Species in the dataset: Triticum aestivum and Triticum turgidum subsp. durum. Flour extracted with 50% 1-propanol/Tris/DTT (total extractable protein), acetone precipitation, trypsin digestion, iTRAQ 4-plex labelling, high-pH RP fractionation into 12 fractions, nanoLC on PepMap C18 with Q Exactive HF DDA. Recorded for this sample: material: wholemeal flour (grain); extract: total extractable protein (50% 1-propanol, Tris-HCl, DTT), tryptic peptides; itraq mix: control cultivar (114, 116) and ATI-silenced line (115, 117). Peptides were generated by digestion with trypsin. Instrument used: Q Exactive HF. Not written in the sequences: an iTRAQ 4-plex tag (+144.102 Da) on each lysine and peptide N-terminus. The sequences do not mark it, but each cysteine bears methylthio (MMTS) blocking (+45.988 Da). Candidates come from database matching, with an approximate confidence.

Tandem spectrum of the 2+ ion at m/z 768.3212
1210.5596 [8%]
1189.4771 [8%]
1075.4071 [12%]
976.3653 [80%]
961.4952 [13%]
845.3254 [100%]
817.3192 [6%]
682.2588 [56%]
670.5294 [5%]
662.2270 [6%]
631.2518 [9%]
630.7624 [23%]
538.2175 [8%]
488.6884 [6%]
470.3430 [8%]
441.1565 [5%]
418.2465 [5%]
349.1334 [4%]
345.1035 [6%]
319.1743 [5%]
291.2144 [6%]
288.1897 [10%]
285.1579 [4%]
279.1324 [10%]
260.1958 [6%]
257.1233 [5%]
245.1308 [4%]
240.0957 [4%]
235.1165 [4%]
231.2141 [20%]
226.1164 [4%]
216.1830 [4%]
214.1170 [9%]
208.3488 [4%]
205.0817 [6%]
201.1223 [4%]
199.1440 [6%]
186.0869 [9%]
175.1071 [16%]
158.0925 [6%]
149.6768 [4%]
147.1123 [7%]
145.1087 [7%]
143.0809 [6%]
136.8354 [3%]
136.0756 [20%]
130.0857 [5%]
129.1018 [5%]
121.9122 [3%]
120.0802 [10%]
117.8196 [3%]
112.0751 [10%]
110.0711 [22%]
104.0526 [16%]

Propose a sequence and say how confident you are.
SSVCDYMVNAAAD (99%)

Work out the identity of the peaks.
[(104.0526, "immonium M"), (136.0756, "immonium Y"), (143.0809, "internal-AA"), (145.1087, "tag ion"), (158.0925, "internal-NA-CO"), (186.0869, "internal-NA"), (205.0817, "y2"), (214.1170, "internal-VN"), (257.1233, "internal-NAA"), (319.1743, "b2"), (418.2465, "b3"), (682.2588, "b5"), (845.3254, "b6"), (976.3653, "b7"), (1189.4771, "b9")]

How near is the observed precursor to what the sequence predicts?
Calc. m/z 768.3185, error +3.6 ppm.

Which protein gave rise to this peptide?
Alpha-1-purothionin (THI1.1, P01544, Triticum aestivum), residues 83 to 95 (shared; other genes: 5).

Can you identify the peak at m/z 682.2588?
At m/z 682.2588: b5, corresponding to the first 5 residues (SSVCD), charge 1+.